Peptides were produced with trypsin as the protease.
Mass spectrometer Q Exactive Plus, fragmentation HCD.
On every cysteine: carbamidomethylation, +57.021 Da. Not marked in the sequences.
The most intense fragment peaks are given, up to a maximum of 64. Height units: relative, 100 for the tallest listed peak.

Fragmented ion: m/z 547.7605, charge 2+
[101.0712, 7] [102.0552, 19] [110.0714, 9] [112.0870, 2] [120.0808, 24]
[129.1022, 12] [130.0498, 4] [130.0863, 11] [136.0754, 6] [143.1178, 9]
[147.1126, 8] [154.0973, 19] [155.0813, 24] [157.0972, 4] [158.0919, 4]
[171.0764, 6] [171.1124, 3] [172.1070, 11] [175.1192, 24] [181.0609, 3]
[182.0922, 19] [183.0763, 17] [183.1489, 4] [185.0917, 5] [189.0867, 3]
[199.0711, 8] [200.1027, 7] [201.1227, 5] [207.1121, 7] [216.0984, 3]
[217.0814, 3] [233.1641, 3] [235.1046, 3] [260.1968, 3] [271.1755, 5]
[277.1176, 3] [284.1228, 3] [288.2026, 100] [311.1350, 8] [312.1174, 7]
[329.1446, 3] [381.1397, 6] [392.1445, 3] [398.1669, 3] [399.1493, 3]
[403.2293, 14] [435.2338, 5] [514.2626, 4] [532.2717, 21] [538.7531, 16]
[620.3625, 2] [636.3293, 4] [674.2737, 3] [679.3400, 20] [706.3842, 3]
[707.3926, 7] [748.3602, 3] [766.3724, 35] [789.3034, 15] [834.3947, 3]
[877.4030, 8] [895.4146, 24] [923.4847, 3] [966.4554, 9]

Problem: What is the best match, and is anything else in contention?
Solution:
1) QAESFEDLR - 0.99

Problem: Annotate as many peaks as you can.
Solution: 175.1192 y1, 288.2026 y2, 403.2293 y3, 532.2717 y4, 679.3400 y5, 766.3724 y6, 895.4146 y7, 966.4554 y8, 200.1027 b2, 329.1446 b3, 158.0919 y1-NH3, 271.1755 y2-NH3, 514.2626 y4-H2O, 748.3602 y6-H2O, 877.4030 y7-H2O, 182.0922 b2-H2O, 183.0763 b2-NH3, 311.1350 b3-H2O, 312.1174 b3-NH3, 398.1669 b4-H2O, 399.1493 b4-NH3, 674.2737 b6-H2O, 789.3034 b7-H2O, 101.0712 a1, 172.1070 a2, 538.7531 prec-H2O^2, 189.0867 internal ES-CO, 199.0711 internal ES-H2O, 217.0814 internal ES, 277.1176 internal FE, 392.1445 internal FED, 102.0552 imm. E, 112.0870 imm. R-NH3, 120.0808 imm. F